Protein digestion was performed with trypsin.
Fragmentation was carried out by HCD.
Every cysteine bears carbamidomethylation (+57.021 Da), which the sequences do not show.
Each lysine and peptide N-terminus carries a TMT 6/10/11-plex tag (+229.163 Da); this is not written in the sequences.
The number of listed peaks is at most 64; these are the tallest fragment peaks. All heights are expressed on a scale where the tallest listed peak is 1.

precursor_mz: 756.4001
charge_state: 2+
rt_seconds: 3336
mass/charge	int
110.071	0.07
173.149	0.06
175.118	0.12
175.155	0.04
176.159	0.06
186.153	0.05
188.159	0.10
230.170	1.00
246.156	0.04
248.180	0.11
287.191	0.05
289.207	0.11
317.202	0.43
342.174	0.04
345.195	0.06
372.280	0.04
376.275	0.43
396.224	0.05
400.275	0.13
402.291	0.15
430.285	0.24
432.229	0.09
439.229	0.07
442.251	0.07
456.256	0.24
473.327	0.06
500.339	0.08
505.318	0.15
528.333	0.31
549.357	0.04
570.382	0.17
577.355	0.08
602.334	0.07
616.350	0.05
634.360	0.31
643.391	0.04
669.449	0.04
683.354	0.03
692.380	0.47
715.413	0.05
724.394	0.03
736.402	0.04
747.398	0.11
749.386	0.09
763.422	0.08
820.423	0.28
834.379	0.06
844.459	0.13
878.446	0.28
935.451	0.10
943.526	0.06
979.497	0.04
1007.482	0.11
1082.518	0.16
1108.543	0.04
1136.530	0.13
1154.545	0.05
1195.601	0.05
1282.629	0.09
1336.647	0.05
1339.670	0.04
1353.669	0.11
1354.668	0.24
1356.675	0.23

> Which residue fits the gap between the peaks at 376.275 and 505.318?
Spacing 129.043 -> glutamate (E), residue mass 129.043.

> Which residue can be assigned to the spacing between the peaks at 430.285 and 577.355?
Difference 147.070, in line with phenylalanine (F) (residue mass 147.068).

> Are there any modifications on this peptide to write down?
No reportable modification.

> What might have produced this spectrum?
SIFDADEEK
Est. probability: 0.99
Other possibilities: none in contention

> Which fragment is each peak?
376.275 -> y1, 505.318 -> y2, 634.360 -> y3, 749.386 -> y4, 820.423 -> y5, 935.451 -> y6, 1082.518 -> y7, 1195.601 -> y8, 317.202 -> b1, 430.285 -> b2, 577.355 -> b3, 692.380 -> b4, 763.422 -> b5, 878.446 -> b6, 1007.482 -> b7, 1136.530 -> b8, 616.350 -> y3-H2O, 289.207 -> a1, 402.291 -> a2, 549.357 -> a3, 979.497 -> a7, 747.398 -> precursor-H2O++, 230.170 -> intact tag

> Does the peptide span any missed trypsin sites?
Missed cleavages: none.

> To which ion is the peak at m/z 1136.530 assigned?
m/z 1136.530, ion b8, the first 8 residues (SIFDADEE), charge 1+.

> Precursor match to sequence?
A theoretical m/z of 756.4033 puts the error at -4.3 ppm.

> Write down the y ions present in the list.
y1, y2, y3, y4, y5, y6, y7 and y8.